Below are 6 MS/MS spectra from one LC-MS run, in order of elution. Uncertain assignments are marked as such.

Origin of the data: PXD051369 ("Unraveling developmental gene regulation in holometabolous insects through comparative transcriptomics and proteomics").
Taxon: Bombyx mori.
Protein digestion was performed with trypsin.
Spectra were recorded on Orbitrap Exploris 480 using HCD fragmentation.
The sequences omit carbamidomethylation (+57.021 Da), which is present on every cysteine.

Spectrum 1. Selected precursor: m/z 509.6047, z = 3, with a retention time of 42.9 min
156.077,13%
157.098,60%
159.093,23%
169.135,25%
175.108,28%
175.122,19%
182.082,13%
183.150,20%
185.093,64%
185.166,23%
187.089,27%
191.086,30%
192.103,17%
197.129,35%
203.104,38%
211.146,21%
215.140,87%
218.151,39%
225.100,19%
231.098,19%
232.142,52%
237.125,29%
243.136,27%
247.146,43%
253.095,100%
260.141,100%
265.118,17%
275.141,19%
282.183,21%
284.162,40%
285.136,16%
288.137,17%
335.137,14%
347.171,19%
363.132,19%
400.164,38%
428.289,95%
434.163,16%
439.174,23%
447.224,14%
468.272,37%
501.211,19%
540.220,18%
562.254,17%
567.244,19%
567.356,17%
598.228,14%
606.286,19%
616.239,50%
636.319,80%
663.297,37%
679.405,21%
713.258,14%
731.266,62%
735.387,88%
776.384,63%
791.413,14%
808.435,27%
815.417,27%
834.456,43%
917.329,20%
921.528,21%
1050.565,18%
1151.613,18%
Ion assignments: no ion series assigned
Shortlist: no confident match

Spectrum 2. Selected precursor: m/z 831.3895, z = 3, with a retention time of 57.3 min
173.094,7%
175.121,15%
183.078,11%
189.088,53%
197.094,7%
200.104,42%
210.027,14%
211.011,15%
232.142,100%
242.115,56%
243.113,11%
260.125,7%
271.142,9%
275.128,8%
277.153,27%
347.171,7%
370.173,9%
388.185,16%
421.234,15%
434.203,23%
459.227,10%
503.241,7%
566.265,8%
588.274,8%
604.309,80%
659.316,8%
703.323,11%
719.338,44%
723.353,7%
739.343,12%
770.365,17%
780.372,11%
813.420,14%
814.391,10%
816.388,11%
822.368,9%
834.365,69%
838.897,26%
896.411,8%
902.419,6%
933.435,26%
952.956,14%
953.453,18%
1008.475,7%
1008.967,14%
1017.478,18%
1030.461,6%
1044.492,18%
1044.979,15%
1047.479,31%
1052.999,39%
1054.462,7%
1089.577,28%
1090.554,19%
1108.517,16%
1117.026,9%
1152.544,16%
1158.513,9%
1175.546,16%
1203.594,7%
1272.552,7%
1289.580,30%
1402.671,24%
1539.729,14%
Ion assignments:
| m/z | ion |
|---|---|
| 175.121 | y1 +R |
| 232.142 | y2 +G |
| 347.171 | y3 +N(+0.98) |
| 434.203 | y4 +S |
| 604.309 | y6 +GI |
| 719.338 | y7 +D |
| 834.365 | y8 +D |
| 933.435 | y9 +V |
| 1047.479 | y10 +N |
| 1175.546 | y11 +Q |
| 588.274 | y11^2+ |
| 1289.580 | y12 +N |
| 1402.671 | y13 +L |
| 1539.729 | y14 +H |
| 770.365 | y14^2+ |
| 838.897 | y15^2+ +H |
| 896.411 | y16^2+ +D |
| 952.956 | y17^2+ +L |
| 1017.478 | y18^2+ +E |
| 1052.999 | y19^2+ +A |
| 1117.026 | y20^2+ +Q |
| 1152.544 | y21^2+ +A |
| 189.088 | b2 +ST |
| 260.125 | b3 +A |
| 388.185 | b4 +Q |
| 459.227 | b5 +A |
| 816.388 | b8 +ELD |
| 1203.594 | b11 +HHL |
| 659.316 | b12^2+ +N |
| 723.353 | b13^2+ +Q |
| 780.372 | b14^2+ +N |
| 1030.461 | y10-NH3 |
| 1158.513 | y11-NH3 |
| 1272.552 | y12-NH3 |
| 1008.475 | y18-H2O^2+ |
| 1008.967 | y18-NH3^2+ |
| 1044.492 | y19-NH3^2+ |
| 1108.517 | y20-NH3^2+ |
| 242.115 | b3-H2O |
| 370.173 | b4-H2O |
| 173.094 | int(TA) |
| 200.104 | int(AQ) |
| 243.113 | int(NQ) |
| 271.142 | int(AQA) |
| 275.128 | int(HH) |
| 503.241 | int(LDHH) |
| 953.453 | y17^2+ M+1 |
Shortlist:
1. STAQAELDHHLNQNVDDGISN(+0.98)GR (secure, 99%)
Modified residues: deamidation on N21 | Stretches of unproven order: S1-T2, G18-I19

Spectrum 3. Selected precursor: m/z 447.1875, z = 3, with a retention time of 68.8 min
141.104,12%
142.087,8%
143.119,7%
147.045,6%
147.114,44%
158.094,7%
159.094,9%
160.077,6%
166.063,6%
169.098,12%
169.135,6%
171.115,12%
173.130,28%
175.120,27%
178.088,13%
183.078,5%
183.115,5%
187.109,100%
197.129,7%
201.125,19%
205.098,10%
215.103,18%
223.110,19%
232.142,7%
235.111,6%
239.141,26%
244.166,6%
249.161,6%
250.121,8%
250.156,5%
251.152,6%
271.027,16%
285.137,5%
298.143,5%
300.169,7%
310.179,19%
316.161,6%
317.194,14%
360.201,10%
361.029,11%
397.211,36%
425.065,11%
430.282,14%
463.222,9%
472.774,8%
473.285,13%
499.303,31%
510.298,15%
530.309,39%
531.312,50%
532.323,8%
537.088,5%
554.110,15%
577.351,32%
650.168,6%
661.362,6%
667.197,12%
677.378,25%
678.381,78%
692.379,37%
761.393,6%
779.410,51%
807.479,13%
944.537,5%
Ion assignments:
| m/z | ion |
|---|---|
| 147.114 | y1 +K |
| 310.179 | y2 +Y |
| 397.211 | y3 +S |
| 510.298 | y4 +I |
| 425.065 | b3 +D(+52.91)QQ |
| 554.110 | b4 +E |
| 667.197 | b5 +I |
| 537.088 | b4-NH3 |
| 650.168 | b5-NH3 |
Shortlist:
1. DQQEIYISYK and an iron(III) ion in place of three protons (+52.911 Da), position not fixed by the fragments (probable, 90%)

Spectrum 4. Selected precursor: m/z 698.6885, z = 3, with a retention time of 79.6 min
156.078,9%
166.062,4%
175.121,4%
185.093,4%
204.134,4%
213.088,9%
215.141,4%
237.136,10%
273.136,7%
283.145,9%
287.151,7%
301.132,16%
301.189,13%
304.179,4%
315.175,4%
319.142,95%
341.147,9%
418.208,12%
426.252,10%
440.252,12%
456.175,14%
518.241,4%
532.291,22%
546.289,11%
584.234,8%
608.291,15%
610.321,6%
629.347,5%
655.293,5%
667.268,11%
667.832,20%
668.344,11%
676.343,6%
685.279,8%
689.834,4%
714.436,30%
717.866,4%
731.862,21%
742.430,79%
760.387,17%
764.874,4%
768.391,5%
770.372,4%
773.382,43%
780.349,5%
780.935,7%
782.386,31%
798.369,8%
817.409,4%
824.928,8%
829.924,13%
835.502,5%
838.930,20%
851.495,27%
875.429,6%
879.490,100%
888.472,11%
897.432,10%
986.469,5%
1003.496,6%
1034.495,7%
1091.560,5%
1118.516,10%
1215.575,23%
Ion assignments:
| m/z | ion |
|---|---|
| 319.142 | y2 +HY |
| 418.208 | y3 +V |
| 875.429 | y7 |
| 1003.496 | y8 +Q |
| 1118.516 | y9 +D |
| 1215.575 | y10 +P |
| 608.291 | y10^2+ |
| 304.179 | b2 +FR |
| 532.291 | b4 +VE |
| 629.347 | b5 +P |
| 315.175 | b5^2+ |
| 742.430 | b6 +L |
| 879.490 | b7 +H |
| 440.252 | b7^2+ |
| 1091.560 | b9 +PD |
| 546.289 | b9^2+ |
| 610.321 | b10^2+ +Q |
| 667.832 | b11^2+ +D |
| 731.862 | b12^2+ +Q |
| 782.386 | b13^2+ +T |
| 838.930 | b14^2+ +L |
| 888.472 | b15^2+ +V |
| 301.132 | y2-H2O |
| 986.469 | y8-NH3 |
| 287.151 | b2-NH3 |
| 773.382 | b13-H2O^2+ |
| 829.924 | b14-H2O^2+ |
| 714.436 | a6 |
| 851.495 | a7 |
| 185.093 | int(PD-CO) |
| 213.088 | int(PD) |
| 215.141 | int(TL) |
| 237.136 | int(VH) |
| 341.147 | int(PDQ) |
| 456.175 | int(PDQD) |
| 584.234 | int(PDQDQ) |
| 685.279 | int(PDQDQT) |
Shortlist:
1. FRVEPLHPDQDQTLVHY (secure, 99%)
Modified residues: none | Termini: one end was not made by the enzyme | Stretches of unproven order: F1-R2, V3-E4, H16-Y17

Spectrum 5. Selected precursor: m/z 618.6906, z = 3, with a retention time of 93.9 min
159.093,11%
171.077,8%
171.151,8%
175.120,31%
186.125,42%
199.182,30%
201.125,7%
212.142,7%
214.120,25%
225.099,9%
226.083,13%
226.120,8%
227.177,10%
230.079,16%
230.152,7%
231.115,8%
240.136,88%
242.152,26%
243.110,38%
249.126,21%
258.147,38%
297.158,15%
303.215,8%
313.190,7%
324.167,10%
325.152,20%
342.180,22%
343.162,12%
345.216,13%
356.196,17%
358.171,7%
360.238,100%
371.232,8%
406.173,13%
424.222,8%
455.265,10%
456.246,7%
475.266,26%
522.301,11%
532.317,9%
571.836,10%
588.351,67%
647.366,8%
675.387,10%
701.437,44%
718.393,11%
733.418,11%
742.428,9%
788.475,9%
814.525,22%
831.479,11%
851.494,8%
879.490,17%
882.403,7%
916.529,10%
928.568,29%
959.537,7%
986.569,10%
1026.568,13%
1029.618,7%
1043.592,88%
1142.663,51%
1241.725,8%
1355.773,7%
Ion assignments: no ion series assigned
Shortlist: unknown

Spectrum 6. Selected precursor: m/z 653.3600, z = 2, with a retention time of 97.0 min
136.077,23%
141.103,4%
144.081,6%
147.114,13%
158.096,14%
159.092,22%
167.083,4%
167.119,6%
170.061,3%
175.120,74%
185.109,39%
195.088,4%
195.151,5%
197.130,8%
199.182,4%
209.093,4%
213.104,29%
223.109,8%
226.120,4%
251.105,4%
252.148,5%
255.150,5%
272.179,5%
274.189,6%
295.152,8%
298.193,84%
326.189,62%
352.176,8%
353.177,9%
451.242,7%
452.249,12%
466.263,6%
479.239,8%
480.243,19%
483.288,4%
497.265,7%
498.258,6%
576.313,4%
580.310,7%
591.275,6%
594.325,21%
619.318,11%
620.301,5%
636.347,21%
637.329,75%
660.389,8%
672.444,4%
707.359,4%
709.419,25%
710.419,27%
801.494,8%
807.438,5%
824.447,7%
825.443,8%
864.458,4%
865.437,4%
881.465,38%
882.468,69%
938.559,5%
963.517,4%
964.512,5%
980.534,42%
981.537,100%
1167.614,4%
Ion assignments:
| m/z | ion |
|---|---|
| 175.120 | y1 +R |
| 274.189 | y2 +V |
| 824.447 | y7 |
| 881.465 | y8 +G |
| 980.534 | y9 +V |
| 326.189 | b2 +(+26.02)-LW |
| 158.096 | y1-NH3 |
| 636.347 | y5-NH3 |
| 963.517 | y9-NH3 |
| 298.193 | a2 |
| 159.092 | immonium W |
| 964.512 | y9-NH3 M+1 |
Shortlist:
1. (+26.02)-LWVGNGEHIVR (favoured, 80%)
2. other (outside chance, 20%)